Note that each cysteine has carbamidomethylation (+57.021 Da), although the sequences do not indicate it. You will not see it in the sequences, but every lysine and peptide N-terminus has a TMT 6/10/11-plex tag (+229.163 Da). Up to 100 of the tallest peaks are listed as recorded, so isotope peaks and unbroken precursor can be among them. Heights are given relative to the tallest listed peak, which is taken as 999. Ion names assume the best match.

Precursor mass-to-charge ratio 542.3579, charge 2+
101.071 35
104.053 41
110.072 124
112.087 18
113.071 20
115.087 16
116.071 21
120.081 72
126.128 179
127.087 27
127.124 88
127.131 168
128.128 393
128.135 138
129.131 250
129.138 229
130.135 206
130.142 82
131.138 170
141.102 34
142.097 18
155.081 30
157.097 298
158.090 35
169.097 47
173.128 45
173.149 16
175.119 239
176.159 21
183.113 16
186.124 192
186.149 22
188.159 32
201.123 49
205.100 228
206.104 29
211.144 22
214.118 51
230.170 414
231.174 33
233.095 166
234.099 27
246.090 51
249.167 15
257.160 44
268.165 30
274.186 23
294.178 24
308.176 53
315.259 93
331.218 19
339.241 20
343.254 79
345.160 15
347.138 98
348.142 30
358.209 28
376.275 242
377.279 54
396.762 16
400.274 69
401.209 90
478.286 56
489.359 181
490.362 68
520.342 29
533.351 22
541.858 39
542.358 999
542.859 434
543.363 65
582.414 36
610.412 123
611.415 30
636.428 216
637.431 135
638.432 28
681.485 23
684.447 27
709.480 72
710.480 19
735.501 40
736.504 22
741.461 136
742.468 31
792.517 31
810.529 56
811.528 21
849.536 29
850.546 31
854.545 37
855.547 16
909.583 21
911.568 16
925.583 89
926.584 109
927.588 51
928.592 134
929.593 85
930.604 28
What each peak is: 112.09 = R-NH3 immonium, 126.13 = reporter, 127.12 = reporter, 127.13 = reporter, 128.13 = reporter, 128.14 = reporter, 129.13 = reporter, 129.14 = reporter, 130.14 = reporter, 130.14 = reporter, 131.14 = reporter, 158.09 = y(1)-NH3, 175.12 = y(1), 230.17 = cleaved tag, 231.17 = cleaved tag isotope, 257.16 = y(2)-NH3, 268.17 = int GPL, 274.19 = y(2), 315.26 = a(1), 343.25 = b(1), 358.21 = y(3)-NH3, 400.27 = b(2), 533.35 = precursor-H2O++, 542.36 = precursor++, 542.86 = precursor++ isotope, 543.36 = precursor++ 2nd isotope, 582.41 = a(4), 610.41 = b(4), 611.42 = b(4) isotope, 681.49 = a(5), 684.45 = y(6), 709.48 = b(5), 710.48 = b(5) isotope, 741.46 = y(7), 742.47 = y(7) isotope, 792.52 = b(6)-H2O, 810.53 = b(6), 811.53 = b(6) isotope
Interpretation: IGPLVTVR (prob. 99%)
Elemental formula: C47[13C]4H91N12[15N]O12; Precursor error: -0.2 ppm; Share of listed intensity explained: 57%; Bonds covered: 6 of 7; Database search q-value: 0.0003; Observed mass: 1082.701 Da

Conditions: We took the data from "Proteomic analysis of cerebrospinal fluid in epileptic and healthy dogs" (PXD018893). Sample: Canis lupus familiaris. Recorded for this sample: material: cerebrospinal fluid. The proteins were cleaved with trypsin. Mass spectrometer used: Q Exactive Plus.